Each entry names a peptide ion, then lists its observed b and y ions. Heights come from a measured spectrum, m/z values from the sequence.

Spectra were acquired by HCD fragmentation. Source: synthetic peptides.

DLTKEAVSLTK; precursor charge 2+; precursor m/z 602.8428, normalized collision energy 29
147.113:31% = y1
229.118:46% = b2
248.160:53% = y2
274.176:1% = y5^2+
330.166:19% = b3
361.245:9% = y3
422.724:2% = b8^2+
438.263:32% = y8^2+
448.277:34% = y4
458.261:5% = b4
488.787:89% = y9^2+
529.790:6% = b10^2+
545.329:37% = y10^2+
547.345:16% = y5
587.304:15% = b5
618.382:44% = y6
658.341:13% = b6
747.425:100% = y7
757.409:16% = b7
844.441:13% = b8
875.520:51% = y8
957.525:10% = b9
976.567:46% = y9
1058.573:6% = b10

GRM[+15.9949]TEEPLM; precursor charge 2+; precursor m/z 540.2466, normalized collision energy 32
150.058:39% = y1
214.130:2% = b2
263.142:10% = y2
296.131:2% = b5^2+
360.195:20% = y3
360.653:6% = b6^2+
409.179:65% = b7^2+
462.213:6% = b4
465.721:8% = b8^2+
591.255:22% = b5
720.298:100% = b6
817.351:5% = b7
930.435:27% = b8

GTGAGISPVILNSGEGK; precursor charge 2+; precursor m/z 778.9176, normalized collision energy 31
147.113:5% = y1
159.076:3% = b2
204.134:6% = y2
216.098:7% = b3
287.135:12% = b4
344.156:14% = b5
390.198:6% = y4
457.241:10% = b6
477.230:13% = y5
507.285:12% = y10^2+
544.273:9% = b7
550.801:6% = y11^2+
591.273:24% = y6
607.343:1% = y12^2+
671.372:2% = y14^2+
704.357:31% = y7
740.394:3% = b9
817.441:22% = y8
916.510:5% = y9
1013.563:90% = y10
1100.595:100% = y11
1213.679:9% = y12
1270.700:21% = y13

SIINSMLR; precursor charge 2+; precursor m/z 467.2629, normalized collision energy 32
175.119:12% = y1
201.123:34% = b2
288.203:4% = y2
314.207:1% = b3
419.243:4% = y3
506.276:21% = y4
620.318:67% = y5
733.403:100% = y6

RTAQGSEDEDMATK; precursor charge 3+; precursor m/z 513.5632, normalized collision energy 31
147.113:12% = y1
229.130:17% = b4^2+
248.160:22% = y2
257.640:8% = b5^2+
258.156:4% = b2
283.136:11% = y5^2+
301.156:4% = b6^2+
319.198:22% = y3
329.193:31% = b3
405.171:4% = y7^2+
423.191:1% = b8^2+
450.238:23% = y4
457.252:45% = b4
469.692:2% = y8^2+
514.273:100% = b5
545.226:1% = b10^2+
565.265:36% = y5
601.305:36% = b6
694.308:28% = y6
730.348:14% = b7
809.335:68% = y7
845.375:8% = b8
938.377:25% = y8
1025.409:4% = y9
1082.431:6% = y10
1089.444:4% = b10

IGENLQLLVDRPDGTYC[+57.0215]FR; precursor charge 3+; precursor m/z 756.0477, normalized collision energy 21
171.113:15% = b2
300.155:13% = b3
414.198:21% = b4
527.282:20% = b5
586.269:19% = y9^2+
626.356:13% = b11^2+
643.783:36% = y10^2+
655.341:16% = b6
693.317:64% = y11^2+
749.859:79% = y12^2+
768.425:15% = b7
806.401:68% = y13^2+
870.430:100% = y14^2+
881.509:7% = b8
926.972:35% = y15^2+
983.994:31% = y16^2+
1015.430:9% = y8
1048.515:13% = y17^2+
1077.026:64% = y18^2+